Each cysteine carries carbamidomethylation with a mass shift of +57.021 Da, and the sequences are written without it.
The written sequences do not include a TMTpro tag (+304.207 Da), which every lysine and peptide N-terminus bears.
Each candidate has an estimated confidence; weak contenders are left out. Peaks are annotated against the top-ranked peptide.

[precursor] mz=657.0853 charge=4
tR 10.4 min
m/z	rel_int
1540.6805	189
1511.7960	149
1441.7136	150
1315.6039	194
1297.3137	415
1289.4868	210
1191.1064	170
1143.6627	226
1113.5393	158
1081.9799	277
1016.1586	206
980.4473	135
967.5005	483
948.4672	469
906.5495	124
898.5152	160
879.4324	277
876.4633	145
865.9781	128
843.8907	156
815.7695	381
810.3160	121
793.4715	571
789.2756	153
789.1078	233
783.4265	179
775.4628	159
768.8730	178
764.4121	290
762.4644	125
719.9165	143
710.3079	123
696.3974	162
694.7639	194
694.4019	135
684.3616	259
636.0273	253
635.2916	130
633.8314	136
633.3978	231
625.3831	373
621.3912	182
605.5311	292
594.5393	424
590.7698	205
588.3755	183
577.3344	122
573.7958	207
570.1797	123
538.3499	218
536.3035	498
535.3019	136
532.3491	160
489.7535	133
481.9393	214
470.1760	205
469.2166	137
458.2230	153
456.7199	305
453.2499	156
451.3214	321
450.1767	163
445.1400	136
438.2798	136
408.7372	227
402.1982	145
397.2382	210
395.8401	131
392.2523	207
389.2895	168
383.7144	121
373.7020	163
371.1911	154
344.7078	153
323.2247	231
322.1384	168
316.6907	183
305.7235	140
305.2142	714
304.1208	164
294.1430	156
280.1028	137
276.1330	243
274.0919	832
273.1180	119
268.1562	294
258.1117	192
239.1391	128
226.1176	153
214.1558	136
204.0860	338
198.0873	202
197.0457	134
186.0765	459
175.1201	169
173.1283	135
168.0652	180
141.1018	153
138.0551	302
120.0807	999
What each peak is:
451.3214 → y1 +K
538.3499 → y2 +S
625.3831 → y3 +S
793.4715 → y5 +PA
397.2382 → y5++
906.5495 → y6 +L
392.2523 → b1 +S
536.3035 → b3 +GS
764.4121 → b5 +LD
879.4324 → b6 +D
1113.5393 → b8 +SF
1315.6039 → b10 +SD
775.4628 → y5-H2O
980.4473 → y15-NH3++
948.4672 → b7-H2O
322.1384 → SFS internal
371.1911 → QEL internal
120.0807 → imm(F)
305.2142 → cleaved tag
Hits:
- SGSLDDSFSDFQELPASSK, probability 99%
Molecular formula: C102[13C]14H179N23[15N]4O41
Mass error: +0.7 ppm
Bond coverage: 11 of 18
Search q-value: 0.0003
Source protein: Synergin gamma (SYNRG, Q9UMZ2)

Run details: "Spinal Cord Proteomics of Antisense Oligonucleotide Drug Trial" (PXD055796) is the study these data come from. The biological material was derived from Homo sapiens. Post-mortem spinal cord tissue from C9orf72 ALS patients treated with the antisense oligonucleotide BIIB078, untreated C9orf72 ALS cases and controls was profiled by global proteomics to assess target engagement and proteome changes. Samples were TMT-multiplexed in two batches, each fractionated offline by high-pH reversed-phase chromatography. Sample conditions: run type: fraction series; material: spinal cord tissue; extract: high-pH reversed-phase peptide fraction; fraction: 62. Proteins were digested with trypsin. Spectra from Orbitrap Astral, fragmentation method HCD.